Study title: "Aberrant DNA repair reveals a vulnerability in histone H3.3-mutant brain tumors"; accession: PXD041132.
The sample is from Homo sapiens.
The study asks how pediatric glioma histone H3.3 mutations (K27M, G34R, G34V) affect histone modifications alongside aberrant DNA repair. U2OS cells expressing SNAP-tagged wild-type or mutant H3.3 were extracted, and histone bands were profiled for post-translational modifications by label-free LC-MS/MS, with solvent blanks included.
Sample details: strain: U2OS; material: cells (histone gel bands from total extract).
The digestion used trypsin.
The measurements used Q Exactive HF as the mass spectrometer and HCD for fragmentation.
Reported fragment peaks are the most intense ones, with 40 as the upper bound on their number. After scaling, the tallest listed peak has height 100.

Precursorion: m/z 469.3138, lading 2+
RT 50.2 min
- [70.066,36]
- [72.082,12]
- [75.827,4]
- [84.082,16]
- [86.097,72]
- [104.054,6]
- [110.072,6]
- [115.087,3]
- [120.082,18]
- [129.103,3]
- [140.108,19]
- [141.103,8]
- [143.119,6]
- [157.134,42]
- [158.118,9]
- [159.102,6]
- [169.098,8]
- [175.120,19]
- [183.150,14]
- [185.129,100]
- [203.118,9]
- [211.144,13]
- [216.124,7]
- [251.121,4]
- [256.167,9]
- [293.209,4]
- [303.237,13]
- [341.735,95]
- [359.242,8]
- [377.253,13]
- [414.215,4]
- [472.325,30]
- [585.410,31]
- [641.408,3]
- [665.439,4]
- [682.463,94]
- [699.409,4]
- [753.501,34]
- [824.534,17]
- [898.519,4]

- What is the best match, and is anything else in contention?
  LAAPLLK[Propionyl]R (confidence 90%)

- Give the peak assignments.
  imm(P) (70.066), imm(L/I) (86.097), int. AP-CO (141.103), a2 (157.134), int. AP (169.098), y1 (175.120), int. PL-CO (183.150), b2 (185.129), int. PL (211.144), b3 (256.167), y4++ (293.209), y5++ (341.735), y2 (359.242), y6++ (377.253), y3 (472.325), y4 (585.410), y5-NH3 (665.439), y5 (682.463), y6 (753.501), y7 (824.534)

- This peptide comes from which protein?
  Delta-1-pyrroline-5-carboxylate synthase (ALDH18A1, P54886), residues 418 to 425.

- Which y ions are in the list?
  y1, y2, y3, y4, y5, y6 and y7.

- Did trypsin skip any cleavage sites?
  Missed sites: 0.